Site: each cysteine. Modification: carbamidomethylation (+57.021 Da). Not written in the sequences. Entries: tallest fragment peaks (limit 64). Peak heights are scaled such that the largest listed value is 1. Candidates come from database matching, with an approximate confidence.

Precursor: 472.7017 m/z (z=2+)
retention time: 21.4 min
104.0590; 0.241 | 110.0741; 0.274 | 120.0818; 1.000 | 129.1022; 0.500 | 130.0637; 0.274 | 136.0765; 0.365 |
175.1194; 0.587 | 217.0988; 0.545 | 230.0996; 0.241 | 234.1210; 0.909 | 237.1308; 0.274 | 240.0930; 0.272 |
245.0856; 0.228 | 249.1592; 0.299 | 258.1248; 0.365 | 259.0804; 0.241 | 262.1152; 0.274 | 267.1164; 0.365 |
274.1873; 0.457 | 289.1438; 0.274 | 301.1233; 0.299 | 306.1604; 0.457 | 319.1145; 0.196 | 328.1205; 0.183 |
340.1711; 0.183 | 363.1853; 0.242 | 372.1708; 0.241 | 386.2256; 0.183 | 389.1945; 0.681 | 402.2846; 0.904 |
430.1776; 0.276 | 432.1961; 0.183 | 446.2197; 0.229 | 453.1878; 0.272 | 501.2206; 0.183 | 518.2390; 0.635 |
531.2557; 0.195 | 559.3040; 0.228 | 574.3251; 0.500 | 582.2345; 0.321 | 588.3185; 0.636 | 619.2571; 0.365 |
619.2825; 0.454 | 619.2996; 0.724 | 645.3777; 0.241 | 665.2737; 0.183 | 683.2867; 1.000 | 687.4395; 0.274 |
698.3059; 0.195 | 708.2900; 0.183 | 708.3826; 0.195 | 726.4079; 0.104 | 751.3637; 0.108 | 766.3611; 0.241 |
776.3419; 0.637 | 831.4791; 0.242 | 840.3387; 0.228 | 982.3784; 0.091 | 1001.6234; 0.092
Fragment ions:
- Imm-F, 120.08
- y1, 175.12
- a2, 234.12
- b2, 262.12
- y2, 306.16
- y3-64, 389.19
- y3, 453.19
- y4-64, 518.24
- y4, 582.23
- y5-64, 619.28
- y5-18, 665.27
- y5, 683.29
Top candidate: NFTEM(+15.99)MR
Conf.: 80%
Not ruled out: NFTEMM(+15.99)R (20%)
The peaks do not settle the modification site.
Protein match: Clusterin-associated protein 1 (Cluap1, Q8R3P7)
Protein positions: 8-14
Measured neutral mass: 943.389 Da

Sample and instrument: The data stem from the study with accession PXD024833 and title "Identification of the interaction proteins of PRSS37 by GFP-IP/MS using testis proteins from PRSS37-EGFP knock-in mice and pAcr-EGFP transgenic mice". The material is from Mus musculus. Recorded for this sample: material: testis; genotype: PRSS37-EGFP knock-in heterozygous; extract: anti-GFP immunoprecipitation. Proteolysis was carried out with trypsin. Which instrument? TripleTOF 5600.